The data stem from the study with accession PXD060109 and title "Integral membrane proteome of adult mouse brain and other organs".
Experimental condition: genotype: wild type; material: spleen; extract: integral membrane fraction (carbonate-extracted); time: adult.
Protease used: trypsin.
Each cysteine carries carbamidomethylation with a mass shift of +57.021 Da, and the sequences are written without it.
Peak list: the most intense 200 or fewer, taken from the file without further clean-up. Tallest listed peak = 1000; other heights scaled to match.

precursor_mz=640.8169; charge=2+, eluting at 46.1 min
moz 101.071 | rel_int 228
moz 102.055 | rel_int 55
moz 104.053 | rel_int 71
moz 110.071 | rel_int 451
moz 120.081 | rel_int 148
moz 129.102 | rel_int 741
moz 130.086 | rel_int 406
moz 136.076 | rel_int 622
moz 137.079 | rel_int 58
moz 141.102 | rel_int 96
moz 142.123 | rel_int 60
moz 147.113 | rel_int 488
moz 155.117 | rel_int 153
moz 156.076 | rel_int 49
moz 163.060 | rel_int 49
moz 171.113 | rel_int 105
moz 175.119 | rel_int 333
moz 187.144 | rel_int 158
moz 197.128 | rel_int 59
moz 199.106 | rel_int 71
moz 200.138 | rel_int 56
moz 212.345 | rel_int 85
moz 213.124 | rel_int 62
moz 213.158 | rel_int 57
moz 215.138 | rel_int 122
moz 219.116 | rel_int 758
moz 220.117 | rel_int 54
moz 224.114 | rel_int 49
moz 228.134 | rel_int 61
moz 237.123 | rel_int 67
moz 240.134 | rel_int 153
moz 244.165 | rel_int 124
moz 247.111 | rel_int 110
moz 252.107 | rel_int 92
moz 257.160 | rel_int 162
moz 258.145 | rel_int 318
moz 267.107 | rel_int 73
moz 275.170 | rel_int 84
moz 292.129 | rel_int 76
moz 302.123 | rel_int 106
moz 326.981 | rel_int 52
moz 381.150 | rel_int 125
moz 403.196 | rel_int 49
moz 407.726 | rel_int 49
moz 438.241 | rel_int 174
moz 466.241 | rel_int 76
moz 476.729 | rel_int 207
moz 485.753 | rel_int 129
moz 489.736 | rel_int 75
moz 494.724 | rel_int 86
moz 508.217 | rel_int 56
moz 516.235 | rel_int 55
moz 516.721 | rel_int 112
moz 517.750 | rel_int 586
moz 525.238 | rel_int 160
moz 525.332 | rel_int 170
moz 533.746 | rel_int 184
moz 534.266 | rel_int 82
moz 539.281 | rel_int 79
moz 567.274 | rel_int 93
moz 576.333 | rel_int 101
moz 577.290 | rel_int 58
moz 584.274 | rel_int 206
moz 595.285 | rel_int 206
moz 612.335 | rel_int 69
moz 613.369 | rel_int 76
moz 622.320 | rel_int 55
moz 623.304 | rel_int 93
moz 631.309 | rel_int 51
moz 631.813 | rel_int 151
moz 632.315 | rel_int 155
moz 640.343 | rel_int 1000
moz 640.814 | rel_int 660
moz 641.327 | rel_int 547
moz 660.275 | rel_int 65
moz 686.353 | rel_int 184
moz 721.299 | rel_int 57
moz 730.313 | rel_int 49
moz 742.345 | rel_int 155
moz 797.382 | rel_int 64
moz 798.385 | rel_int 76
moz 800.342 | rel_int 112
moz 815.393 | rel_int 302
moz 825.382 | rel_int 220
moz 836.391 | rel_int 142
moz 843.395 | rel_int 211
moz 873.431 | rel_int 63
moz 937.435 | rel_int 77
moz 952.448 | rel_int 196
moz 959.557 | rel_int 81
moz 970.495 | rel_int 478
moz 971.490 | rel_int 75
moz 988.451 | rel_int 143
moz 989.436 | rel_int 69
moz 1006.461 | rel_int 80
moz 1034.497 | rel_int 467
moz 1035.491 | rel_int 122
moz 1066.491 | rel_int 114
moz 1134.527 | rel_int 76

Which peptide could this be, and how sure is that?
LTNHEFTYQK - firm, 99%

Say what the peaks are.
{"129.10": "y1-H2O", "640.81": "parent^2+", "136.08": "Y immonium", "147.11": "y1", "110.07": "H immonium", "130.09": "y1-NH3", "258.15": "y2-NH3", "815.39": "y6", "101.07": "Q immonium", "825.38": "b7-H2O", "843.40": "b7", "476.73": "y7^2+", "584.27": "y9^2+", "595.29": "b5", "952.45": "y7", "533.75": "y8^2+", "686.35": "y5", "438.24": "y3", "257.16": "y2-H2O", "525.24": "y8-NH3^2+", "187.14": "a2", "632.32": "parent-H2O^2+ 13C", "742.35": "b6", "631.81": "parent-H2O^2+", "120.08": "F immonium", "988.45": "b8-H2O", "381.15": "internal NHE", "215.14": "b2", "1066.49": "y8", "252.11": "internal NH", "494.72": "b8-H2O^2+", "275.17": "y2", "1006.46": "b8", "539.28": "y4", "1134.53": "b9", "292.13": "internal YQ", "466.24": "b4", "267.11": "internal HE", "989.44": "b8-NH3", "797.38": "y6-H2O", "197.13": "b2-H2O", "137.08": "Y immonium 13C", "102.06": "E immonium", "224.11": "internal NH-CO"}

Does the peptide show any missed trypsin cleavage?
No, none.

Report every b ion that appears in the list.
b2, b4, b5, b6, b7, b8 and b9.